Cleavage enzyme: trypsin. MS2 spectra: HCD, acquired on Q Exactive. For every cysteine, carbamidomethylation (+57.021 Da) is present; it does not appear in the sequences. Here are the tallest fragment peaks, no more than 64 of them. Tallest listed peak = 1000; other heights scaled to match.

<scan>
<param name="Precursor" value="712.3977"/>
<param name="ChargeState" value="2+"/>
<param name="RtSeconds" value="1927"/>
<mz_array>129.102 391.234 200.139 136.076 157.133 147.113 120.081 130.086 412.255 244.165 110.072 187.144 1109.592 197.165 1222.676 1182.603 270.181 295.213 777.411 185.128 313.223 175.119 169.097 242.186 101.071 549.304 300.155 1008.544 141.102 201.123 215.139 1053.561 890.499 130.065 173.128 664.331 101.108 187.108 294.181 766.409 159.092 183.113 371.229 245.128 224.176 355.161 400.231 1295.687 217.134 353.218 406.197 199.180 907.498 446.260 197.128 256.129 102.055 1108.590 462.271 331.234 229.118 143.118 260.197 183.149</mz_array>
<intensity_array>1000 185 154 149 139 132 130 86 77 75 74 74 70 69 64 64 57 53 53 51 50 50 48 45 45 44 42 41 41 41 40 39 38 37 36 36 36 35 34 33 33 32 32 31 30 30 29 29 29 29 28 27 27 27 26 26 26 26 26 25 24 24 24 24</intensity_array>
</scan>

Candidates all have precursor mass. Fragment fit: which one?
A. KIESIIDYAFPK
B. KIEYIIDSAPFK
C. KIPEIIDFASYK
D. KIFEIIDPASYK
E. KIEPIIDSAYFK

B fits best. Tally of matched b and y ions: 10 for A, 13 for B, 4 for C, 4 for D and 7 for E.

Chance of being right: 99%
Peak labels: a1 (101.108), imm(E) (102.055), imm(F) (120.081), y1-18 (129.102), y1-17 (130.086), imm(Y) (136.076), y1 (147.113), b2-18 (224.176), b2 (242.186), int(SAP) (256.129), y2 (294.181), b3-18 (353.218), b3 (371.229), y3 (391.234), int(IEY) (406.197), y4 (462.271), y5 (549.304), y6 (664.331), y7 (777.411), y8 (890.499), y9 (1053.561), y10 (1182.603), y11 (1295.687)
Likely also present: AKLTTAEFIDAIK, 2+, precursor 710.91. Ions: b2 (200.139), y2 (260.197), b3 (313.223), y3 (331.234), y4 (446.260), y10 (1108.590)